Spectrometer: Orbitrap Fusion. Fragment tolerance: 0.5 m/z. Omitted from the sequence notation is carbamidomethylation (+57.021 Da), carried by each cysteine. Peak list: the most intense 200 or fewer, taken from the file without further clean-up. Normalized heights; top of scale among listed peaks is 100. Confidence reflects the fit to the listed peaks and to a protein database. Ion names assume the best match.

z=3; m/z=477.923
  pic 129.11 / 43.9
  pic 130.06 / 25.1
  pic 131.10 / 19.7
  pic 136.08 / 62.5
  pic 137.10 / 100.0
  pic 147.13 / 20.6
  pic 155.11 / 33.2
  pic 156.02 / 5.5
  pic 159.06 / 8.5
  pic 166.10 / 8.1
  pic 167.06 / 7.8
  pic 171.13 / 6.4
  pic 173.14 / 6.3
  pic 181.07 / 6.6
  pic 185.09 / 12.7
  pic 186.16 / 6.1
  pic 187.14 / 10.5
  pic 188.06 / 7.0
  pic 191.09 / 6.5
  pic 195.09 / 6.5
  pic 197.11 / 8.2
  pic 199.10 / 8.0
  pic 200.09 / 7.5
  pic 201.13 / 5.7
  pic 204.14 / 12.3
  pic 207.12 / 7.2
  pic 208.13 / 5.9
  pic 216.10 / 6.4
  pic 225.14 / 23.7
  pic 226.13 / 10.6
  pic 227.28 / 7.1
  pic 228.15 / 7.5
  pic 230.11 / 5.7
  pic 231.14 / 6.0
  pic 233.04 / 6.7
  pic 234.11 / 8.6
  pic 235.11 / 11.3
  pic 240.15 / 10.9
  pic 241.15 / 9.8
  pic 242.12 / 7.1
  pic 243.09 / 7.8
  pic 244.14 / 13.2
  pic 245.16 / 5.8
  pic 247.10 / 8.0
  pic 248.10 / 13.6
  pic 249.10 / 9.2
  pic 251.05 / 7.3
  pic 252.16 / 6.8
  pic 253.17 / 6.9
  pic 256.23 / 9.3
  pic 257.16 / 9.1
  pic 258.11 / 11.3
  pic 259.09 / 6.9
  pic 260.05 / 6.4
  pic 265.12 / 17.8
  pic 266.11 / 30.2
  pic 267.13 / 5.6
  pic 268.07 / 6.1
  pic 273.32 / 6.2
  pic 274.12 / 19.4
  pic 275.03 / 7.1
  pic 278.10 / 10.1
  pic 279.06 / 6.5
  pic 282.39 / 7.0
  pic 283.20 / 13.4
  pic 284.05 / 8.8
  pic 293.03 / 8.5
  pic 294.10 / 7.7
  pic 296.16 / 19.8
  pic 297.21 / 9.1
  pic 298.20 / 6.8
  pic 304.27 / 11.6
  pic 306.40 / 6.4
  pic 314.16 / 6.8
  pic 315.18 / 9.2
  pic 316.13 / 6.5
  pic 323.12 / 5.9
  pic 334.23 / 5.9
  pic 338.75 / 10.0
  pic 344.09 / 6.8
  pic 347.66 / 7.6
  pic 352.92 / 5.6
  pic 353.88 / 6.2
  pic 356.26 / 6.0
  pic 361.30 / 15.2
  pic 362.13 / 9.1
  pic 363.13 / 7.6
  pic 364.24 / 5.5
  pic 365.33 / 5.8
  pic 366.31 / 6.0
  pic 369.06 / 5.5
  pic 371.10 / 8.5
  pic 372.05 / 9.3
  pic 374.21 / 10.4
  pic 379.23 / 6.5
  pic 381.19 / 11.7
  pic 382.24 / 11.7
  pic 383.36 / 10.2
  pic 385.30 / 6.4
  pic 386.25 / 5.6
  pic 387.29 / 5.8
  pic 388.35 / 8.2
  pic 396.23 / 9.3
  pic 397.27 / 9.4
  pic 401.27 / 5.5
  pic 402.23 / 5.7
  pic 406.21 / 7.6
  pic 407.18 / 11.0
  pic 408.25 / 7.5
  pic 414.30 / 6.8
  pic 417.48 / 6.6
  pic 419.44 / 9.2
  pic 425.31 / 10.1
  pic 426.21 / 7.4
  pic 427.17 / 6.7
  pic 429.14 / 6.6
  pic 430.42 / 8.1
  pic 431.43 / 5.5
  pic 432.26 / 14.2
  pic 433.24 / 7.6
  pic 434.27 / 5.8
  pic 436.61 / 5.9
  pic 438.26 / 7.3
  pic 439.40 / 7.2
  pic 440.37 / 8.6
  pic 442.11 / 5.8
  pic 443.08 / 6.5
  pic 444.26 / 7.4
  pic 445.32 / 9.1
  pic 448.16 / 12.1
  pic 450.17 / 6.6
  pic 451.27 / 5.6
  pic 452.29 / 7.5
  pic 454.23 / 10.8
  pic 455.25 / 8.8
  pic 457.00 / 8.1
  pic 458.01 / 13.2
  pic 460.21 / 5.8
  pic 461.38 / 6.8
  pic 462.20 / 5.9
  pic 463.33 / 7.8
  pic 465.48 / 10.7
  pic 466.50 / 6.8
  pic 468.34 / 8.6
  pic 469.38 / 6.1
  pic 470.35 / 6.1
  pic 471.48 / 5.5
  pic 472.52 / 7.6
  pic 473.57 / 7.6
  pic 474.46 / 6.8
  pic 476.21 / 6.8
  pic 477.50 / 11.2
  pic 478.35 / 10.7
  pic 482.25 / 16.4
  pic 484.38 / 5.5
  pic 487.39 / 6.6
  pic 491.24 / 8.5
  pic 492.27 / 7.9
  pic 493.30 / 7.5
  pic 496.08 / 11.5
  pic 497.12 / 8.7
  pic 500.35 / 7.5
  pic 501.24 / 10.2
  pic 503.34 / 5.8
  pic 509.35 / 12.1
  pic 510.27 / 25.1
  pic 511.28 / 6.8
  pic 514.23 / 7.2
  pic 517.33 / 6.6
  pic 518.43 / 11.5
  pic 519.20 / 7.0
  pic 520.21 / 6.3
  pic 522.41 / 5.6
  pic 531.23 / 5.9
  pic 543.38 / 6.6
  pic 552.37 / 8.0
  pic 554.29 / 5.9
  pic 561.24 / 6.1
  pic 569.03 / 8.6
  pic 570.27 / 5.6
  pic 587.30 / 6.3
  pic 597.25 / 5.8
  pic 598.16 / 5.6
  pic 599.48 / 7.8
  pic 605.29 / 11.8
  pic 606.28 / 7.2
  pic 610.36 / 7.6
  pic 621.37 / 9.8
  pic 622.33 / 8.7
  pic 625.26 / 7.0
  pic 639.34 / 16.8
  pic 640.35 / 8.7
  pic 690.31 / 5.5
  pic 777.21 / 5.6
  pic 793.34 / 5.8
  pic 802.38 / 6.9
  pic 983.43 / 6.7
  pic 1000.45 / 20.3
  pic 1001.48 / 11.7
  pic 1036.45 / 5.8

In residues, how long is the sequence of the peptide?
Peptide length = 12 residues.

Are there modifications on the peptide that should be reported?
Yes. The peptide carries the following: a heavy SILAC label on K4 and a heavy SILAC label on K12.

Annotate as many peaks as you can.
| m/z | ion |
|---|---|
| 155.11 | y1 +K[+8.0142] |
| 283.20 | y2 +Q |
| 396.23 | y3 +L |
| 510.27 | y4 +N |
| 639.34 | y5 +E |
| 802.38 | y6 +Y |
| 1000.45 | y8 +PT |
| 569.03 | y9++ +K[+8.0142] |
| 159.06 | b2 +AS |
| 296.16 | b3 +H |
| 432.26 | b4 +K[+8.0142] |
| 793.34 | b7 +PTY |
| 397.27 | b7++ |
| 1036.45 | b9 +EN |
| 137.10 | y1-H2O |
| 266.11 | y2-NH3 |
| 621.37 | y5-H2O |
| 278.10 | b3-H2O |
| 501.24 | a5 or y8++ |
| 136.08 | immonium Y |
| 640.35 | y5 isotope |
| 1001.48 | y8 isotope |

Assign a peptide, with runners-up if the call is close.
ASHK[+8.0142]PTYENLQK[+8.0142], near certain, 99%